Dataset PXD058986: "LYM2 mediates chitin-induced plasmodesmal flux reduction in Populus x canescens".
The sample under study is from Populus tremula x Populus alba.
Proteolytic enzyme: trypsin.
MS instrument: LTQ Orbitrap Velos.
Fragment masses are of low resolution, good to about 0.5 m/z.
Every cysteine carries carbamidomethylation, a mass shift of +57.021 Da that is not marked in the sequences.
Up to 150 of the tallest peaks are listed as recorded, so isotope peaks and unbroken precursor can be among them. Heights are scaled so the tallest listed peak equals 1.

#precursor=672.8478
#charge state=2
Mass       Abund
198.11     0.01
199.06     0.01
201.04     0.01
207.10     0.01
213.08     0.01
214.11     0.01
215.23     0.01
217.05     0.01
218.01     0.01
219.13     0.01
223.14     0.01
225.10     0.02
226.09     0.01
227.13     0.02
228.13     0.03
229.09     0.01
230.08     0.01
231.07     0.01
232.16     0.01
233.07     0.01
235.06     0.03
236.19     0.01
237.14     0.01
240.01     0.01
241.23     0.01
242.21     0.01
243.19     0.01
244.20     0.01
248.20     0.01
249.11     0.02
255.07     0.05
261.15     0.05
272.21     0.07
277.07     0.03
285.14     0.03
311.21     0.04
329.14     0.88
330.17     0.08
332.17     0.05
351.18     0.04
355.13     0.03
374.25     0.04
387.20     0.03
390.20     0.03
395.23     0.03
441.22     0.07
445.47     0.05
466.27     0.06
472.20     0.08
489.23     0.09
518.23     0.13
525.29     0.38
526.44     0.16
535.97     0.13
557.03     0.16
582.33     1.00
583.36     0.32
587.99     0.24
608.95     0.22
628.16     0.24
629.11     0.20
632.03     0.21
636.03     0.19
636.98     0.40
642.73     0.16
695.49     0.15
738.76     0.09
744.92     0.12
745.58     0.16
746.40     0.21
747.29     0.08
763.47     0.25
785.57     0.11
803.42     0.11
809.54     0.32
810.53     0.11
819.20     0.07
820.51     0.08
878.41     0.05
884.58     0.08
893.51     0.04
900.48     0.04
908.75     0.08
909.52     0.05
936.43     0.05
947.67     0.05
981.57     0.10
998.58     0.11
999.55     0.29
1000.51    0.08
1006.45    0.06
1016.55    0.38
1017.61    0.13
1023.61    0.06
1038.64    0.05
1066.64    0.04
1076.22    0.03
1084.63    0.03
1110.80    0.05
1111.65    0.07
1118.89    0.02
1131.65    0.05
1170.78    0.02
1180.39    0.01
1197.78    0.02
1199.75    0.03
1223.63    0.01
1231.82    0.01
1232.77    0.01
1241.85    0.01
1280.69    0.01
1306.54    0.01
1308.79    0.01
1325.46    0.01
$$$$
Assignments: 329.14 (y3 +PGR), 525.29 (y5 +PV), 582.33 (y6 +G), 695.49 (y7 +L), 809.54 (y8 +N), 908.75 (y9 +V), 1023.61 (y10 +D), 1110.80 (y11 +S), 235.06 (b2 +SF), 763.47 (b7), 820.51 (b8 +G), 1016.55 (b10 +PV), 311.21 (y3-H2O), 518.23 (b5-H2O), 746.40 (b7-NH3), 803.42 (b8-NH3), 900.48 (b9-NH3), 998.58 (b10-H2O), 999.55 (b10-NH3), 526.44 (y5 13C), 583.36 (y6 13C), 747.29 (b7-NH3 13C), 810.53 (y8 13C), 1000.51 (b10-NH3 13C), 1017.61 (b10 13C)
Peptide: SFSDVNLGPVPGR
Probability: 0.99
Other candidates: none found
Mods: none
Chemical formula: C59H93N17O19
Calculated monoisotopic mass: 1343.6834 Da
Precursor error: -1.7 ppm
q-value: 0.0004
Observed mass: 1343.681 Da